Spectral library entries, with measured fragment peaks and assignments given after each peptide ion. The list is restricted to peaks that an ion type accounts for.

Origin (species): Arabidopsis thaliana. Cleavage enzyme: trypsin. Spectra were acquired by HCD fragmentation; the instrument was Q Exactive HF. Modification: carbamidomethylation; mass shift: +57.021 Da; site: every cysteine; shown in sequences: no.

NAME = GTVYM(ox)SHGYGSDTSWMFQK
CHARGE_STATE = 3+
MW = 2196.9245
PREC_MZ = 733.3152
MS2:
110.072/25% [imm H]
120.081/30% [imm F]
129.102/38% [y1-H2O]
130.087/21% [y1-NH3]
131.081/47% [a2]
136.076/100% [imm Y]
141.066/17% [b2-H2O]
147.113/38% [y1]
159.076/51% [b2]
159.092/44% [imm W]
173.129/25% [int TV-CO]
201.123/34% [int TV]
225.098/8% [int SH]
240.134/84% [b3-H2O]
258.145/40% [b3]
275.171/31% [y2]
276.135/14% [int FQ]
311.108/7% [int YM(ox)]
422.240/55% [y3]
553.279/49% [y4]
727.309/8% [prec-H2O^3+]
739.362/38% [y5]
772.338/8% [y13^2+]
815.847/7% [y14^2+]
826.389/34% [y6]
889.382/18% [y15^2+]
927.434/27% [y7]
938.907/25% [y16-CH4SO^2+]
961.909/7% [y16-H2O^2+]
970.908/44% [y16^2+]
1020.440/29% [y17^2+]
1186.528/23% [y10]
1406.615/17% [y12]
P(correct): 99%

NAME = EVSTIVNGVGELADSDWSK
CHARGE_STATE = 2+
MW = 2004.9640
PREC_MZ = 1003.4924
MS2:
129.102/21% [y1-H2O]
130.086/12% [y1-NH3]
147.113/19% [y1]
189.086/9% [int ST]
201.124/52% [a2]
229.118/52% [b2]
234.145/31% [y2]
302.172/14% [int STI]
399.186/82% [b4-H2O]
417.197/16% [b4]
420.226/13% [y3]
512.269/84% [b5-H2O]
530.278/19% [b5]
535.256/10% [y4]
611.342/10% [b6-H2O]
622.288/34% [y5]
737.313/18% [y6]
782.400/12% [b8-H2O]
808.348/22% [y7]
921.440/15% [y8]
1050.481/13% [y9]
1107.500/100% [y10]
1263.584/66% [y12]
1377.617/83% [y13]
1476.714/66% [y14]
P(correct): 99%

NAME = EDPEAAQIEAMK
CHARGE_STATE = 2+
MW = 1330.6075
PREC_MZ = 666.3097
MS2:
102.055/8% [a1]
129.102/25% [y1-H2O]
130.086/9% [y1-NH3]
147.113/23% [y1]
217.082/7% [a2]
227.065/9% [b2-H2O]
245.074/10% [b2]
298.140/24% [int PEA]
324.120/7% [b3-H2O]
349.188/11% [y3]
369.176/5% [int PEAA]
453.160/18% [b4-H2O]
478.233/7% [y4]
544.276/100% [y10^2+]
591.314/8% [y5]
719.375/22% [y6]
790.417/49% [y7]
843.451/7% [y8-H2O]
861.454/54% [y8]
990.487/22% [y9]
1087.555/16% [y10]
P(correct): 99%

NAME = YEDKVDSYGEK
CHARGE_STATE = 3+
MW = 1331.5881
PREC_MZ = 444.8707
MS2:
129.102/41% [y1-H2O]
130.086/25% [y1-NH3]
136.076/100% [imm Y]
147.113/22% [y1]
244.129/5% [int DK]
260.109/4% [b4-NH3^2+]
265.118/14% [a2]
293.118/3% [b2]
333.172/9% [y3]
520.755/5% [y9^2+]
576.263/10% [y10-H2O^2+]
583.270/11% [y5]
585.265/3% [y10^2+]
698.297/17% [y6]
797.368/16% [y7]
P(correct): 99%